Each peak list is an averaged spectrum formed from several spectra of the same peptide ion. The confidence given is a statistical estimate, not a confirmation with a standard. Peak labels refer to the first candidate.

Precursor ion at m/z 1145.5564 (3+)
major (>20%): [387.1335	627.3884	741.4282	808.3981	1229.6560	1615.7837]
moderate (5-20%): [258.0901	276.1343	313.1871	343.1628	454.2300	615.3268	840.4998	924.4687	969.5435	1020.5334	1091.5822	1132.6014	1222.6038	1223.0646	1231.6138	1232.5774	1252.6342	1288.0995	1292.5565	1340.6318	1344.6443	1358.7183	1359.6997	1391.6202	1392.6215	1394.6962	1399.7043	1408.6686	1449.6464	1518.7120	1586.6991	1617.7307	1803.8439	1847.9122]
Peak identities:
924.47,y18 2+
1020.53,y9
1091.58,y10
1222.60,y11
1394.70,y13
1847.91,y18
Sequence: ALEANNGHDGTWIAHPGLADTAMAVFNDILGSR
Confidence: 0.60
Runners-up: other [0.40]

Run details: The sample material stems from Escherichia coli. Fragmentation by HCD.